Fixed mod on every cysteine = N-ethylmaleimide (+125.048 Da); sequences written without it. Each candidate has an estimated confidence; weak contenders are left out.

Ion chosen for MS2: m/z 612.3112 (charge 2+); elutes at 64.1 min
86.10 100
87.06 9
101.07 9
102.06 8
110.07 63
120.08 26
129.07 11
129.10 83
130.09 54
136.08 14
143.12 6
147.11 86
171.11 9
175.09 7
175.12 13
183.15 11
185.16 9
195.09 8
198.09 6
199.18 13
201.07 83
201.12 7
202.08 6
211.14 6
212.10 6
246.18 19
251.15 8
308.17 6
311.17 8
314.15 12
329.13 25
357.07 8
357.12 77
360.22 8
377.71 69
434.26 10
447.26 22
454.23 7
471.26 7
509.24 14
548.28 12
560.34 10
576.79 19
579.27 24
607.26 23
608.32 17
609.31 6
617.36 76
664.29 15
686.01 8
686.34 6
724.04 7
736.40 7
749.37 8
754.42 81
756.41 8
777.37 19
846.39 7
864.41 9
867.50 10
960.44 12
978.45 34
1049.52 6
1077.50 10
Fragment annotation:
y1 +K	147.11
y2 +V	246.18
y3 +N	360.22
y4 +S	447.26
y5 +L	560.34
y6 +G	617.36
y7 +H	754.42
y7^2	377.71
y8 +I	867.50
y8^2	434.26
y9^2 +C	548.28
y10^2 +G	576.79
b2 +AG	129.07
b3 +C	357.12
b5 +IH	607.26
b6 +G	664.29
b7 +L	777.37
b8 +S	864.41
b9 +N	978.45
b10 +V	1077.50
y1-18	129.10
y1-17	130.09
y7-18	736.40
b8-18	846.39
b9-18	960.44
a2	101.07
a3	329.13
a5	579.27
a7	749.37
a10	1049.52
int GL-28	143.12
int GL	171.11
int HG	195.09
int LS	201.12
int SN	202.08
int IH	251.15
int IHG	308.17
Imm-L/I	86.10
Imm-N	87.06
Imm-H	110.07
First choice: AGCIHGLSNVK
Probability correct: 99%
Could also be: none found
Elemental formula: C52H86N16O16S | Theoretical neutral mass: 1222.6128 Da | Error: -4.1 ppm | Matched intensity: 78% | Cleavages seen: 10 of 10 | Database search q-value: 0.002 | Observed mass: 1222.608 Da | Specificity: one end was not made by the enzyme

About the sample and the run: Organism: Rattus norvegicus. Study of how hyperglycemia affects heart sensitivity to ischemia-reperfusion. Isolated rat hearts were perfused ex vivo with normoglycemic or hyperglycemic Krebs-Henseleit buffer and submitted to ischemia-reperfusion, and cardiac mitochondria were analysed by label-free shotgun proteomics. Conditions of this sample: material: cardiac mitochondria; treatment: ex vivo ischemia-reperfusion; medium: hyperglycemic Krebs-Henseleit buffer. Enzyme: trypsin. Instrument of acquisition: Q Exactive HF.